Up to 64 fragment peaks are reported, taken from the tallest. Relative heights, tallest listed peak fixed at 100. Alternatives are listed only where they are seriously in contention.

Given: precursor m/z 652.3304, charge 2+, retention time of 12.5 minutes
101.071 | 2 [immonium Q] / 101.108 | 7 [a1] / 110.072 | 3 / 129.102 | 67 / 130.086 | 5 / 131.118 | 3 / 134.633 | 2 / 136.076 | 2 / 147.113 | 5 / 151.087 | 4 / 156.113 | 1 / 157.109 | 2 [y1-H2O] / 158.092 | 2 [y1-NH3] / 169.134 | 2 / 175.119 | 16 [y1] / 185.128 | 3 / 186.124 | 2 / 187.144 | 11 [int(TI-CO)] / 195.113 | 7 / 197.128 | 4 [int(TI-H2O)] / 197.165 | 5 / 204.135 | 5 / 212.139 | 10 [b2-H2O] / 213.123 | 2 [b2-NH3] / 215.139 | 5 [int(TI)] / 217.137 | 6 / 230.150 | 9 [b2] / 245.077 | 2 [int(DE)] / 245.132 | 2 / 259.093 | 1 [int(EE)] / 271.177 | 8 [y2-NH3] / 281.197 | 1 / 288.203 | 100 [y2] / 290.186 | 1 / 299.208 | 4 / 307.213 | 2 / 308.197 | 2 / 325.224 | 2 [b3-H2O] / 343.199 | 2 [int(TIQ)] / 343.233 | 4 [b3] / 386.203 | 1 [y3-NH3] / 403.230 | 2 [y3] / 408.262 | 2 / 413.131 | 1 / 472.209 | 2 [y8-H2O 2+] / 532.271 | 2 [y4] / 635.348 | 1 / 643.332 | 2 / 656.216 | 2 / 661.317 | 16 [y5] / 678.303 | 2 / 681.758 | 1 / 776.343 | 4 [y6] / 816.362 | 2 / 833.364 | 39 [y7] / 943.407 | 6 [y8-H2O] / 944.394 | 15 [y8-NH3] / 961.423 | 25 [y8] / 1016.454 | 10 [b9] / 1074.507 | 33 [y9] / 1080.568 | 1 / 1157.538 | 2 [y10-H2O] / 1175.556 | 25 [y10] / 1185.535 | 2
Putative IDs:
1) KTIQGDEEDLR (confidence 99%)
Mass error: +3.6 ppm
Matched intensity: 71%
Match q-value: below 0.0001
Measured neutral mass: 1302.646 Da

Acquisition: Organism of origin: Mus musculus. Experimental condition: fraction: SAX fraction pH 3. Enzymatic digestion was performed using trypsin. Ions fragmented via HCD.